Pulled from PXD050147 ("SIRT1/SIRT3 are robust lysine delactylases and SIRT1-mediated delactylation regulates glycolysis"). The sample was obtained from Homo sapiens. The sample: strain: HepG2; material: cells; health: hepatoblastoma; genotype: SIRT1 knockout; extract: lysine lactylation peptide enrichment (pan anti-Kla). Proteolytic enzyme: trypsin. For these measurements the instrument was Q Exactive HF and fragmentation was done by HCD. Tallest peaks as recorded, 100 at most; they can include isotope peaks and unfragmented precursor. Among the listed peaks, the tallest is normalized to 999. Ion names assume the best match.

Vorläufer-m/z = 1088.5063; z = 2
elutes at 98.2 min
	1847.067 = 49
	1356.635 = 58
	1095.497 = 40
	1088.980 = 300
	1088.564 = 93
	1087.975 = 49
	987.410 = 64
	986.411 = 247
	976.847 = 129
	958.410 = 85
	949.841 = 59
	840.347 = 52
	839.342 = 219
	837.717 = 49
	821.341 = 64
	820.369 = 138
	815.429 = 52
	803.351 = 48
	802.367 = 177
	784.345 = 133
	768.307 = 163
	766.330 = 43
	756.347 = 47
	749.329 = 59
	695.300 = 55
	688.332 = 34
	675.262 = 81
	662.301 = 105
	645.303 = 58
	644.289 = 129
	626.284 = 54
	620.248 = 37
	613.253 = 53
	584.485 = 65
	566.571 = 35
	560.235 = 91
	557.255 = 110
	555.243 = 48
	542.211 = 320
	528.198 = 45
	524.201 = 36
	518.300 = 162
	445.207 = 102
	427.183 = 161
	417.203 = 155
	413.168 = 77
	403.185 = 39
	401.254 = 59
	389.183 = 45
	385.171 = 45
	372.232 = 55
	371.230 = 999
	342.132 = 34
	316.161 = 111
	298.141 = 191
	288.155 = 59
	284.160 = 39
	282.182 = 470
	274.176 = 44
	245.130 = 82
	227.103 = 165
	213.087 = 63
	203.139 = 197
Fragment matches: 203.139 [y2], 274.176 [y3], 371.230 [y4], 518.300 [y5], 815.429 [y8], 1356.635 [y13], 417.203 [b3], 662.301 [b6], 749.329 [b7], 820.369 [b8], 644.289 [b6-18], 802.367 [b8-18], 803.351 [b8-17], 557.255 [b11-18^2+], 821.341 [b16-17^2+], 282.182 [PAL internal], 298.141 [PEA internal], 342.132 [DPE internal], 385.171 [DK[Lactyl]S-18 internal], 403.185 [DK[Lactyl]S internal], 413.168 [DPEA internal], 427.183 [PDVD internal], 445.207 [PEAF internal], 542.211 [PDVDD internal], 372.232 [y4 M+1]
Candidate: TDK[Lactyl]SSASAPDVDDPEAFPALA
Confidence: 40%
Observed mass: 2174.998 Da